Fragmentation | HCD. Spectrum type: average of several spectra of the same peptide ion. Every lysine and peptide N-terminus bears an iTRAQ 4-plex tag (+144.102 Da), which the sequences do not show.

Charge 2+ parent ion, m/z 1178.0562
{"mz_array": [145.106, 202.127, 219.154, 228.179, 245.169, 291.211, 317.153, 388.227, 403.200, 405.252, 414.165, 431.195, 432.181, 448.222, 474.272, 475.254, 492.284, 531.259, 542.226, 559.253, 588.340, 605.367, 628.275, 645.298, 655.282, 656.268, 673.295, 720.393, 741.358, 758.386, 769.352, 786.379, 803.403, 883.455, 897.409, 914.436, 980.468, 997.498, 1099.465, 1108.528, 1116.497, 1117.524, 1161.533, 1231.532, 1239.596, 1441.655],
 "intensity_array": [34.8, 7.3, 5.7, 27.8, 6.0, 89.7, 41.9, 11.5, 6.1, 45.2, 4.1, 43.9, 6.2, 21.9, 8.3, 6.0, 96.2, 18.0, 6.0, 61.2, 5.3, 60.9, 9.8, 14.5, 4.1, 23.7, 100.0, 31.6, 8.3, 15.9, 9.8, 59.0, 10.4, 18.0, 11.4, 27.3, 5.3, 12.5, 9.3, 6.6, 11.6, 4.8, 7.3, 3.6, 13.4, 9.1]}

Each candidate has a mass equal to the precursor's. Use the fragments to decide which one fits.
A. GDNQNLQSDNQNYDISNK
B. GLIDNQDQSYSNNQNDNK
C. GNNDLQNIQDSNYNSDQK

Pick A, GDNQNLQSDNQNYDISNK. Matches among the b and y ions: 17 for A, 3 for B and 3 for C.

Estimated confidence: 99%
Fragment ions:
y1: 291.211
y2: 405.252
y3: 492.284
y4: 605.367
y5: 720.393
y6: 883.455
y7: 997.498
y9: 1239.596
y11: 1441.655
b1: 202.127
b2: 317.153
b3: 431.195
b4: 559.253
b5: 673.295
b6: 786.379
b7: 914.436
b9: 1116.497
y2-NH3: 388.227
y3-H2O: 474.272
y3-NH3: 475.254
y4-NH3: 588.340
y7-NH3: 980.468
y8-NH3: 1108.528
b3-NH3: 414.165
b4-NH3: 542.226
b5-H2O: 655.282
b5-NH3: 656.268
b6-NH3: 769.352
b7-NH3: 897.409
b9-NH3: 1099.465
a3: 403.200
a4: 531.259
a5: 645.298
a6: 758.386
whole tag: 145.106